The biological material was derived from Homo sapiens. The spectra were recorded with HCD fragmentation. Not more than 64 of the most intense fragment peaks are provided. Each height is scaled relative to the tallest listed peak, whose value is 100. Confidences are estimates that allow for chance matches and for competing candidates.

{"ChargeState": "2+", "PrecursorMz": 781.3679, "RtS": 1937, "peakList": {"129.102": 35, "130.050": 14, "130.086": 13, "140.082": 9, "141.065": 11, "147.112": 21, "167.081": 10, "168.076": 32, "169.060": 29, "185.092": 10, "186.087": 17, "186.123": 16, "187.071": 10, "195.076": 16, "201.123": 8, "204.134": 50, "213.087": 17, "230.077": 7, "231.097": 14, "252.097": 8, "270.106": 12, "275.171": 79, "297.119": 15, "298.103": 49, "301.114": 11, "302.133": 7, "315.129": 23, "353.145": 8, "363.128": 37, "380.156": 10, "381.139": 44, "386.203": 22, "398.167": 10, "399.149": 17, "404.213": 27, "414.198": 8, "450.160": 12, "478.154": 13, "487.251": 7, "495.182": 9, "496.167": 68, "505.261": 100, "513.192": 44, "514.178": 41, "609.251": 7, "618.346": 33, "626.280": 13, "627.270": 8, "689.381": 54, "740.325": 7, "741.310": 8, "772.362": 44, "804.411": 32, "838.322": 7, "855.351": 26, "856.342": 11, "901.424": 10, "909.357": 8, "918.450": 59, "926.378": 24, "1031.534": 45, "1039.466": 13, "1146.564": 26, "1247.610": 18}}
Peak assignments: y1+ +K at 147.112; y2+ +G at 204.134; y3+ +A at 275.171; y4+ +E at 404.213; y5+ +T at 505.261; y6+ +I at 618.346; y7+ +A at 689.381; y8+ +D at 804.411; y9+ +N at 918.450; y10+ +L at 1031.534; y11+ +D at 1146.564; y12+ +T at 1247.610; b2+ +QG at 186.087; b3+ +E at 315.129; y1-H2O+ at 129.102; y1-NH3+ at 130.086; y2-H2O+ at 186.123; y4-H2O+ at 386.203; y5-H2O+ at 487.251; y9-NH3+ at 901.424; b2-H2O+ at 168.076; b2-NH3+ at 169.060; b3-H2O+ at 297.119; b3-NH3+ at 298.103; b4-H2O+ at 398.167; b4-NH3+ at 399.149; b5-H2O+ at 513.192; b5-NH3+ at 514.178; b6-H2O+ at 626.280; b7-H2O+ at 740.325; b7-NH3+ at 741.310; b8-H2O+ at 855.351; b9-H2O+ at 926.378; b10-H2O+ at 1039.466; parent-H2O++ at 772.362; internal GE at 187.071; internal ET-H2O at 213.087; internal ND at 230.077; internal ET at 231.097; internal NDA at 301.114; internal TEA at 302.133; internal LNDA at 414.198
Hits:
1. QGETDLNDAITEAGK | 0.99
Modifications: none
Chemical formula: C63H104N18O28
Precursor mass error: -3.5 ppm
Share of listed intensity explained: 77%
Bond coverage: 13 of 14
Neutral mass: 1560.721 Da
Order not fixed by the main ion series: Q1-G2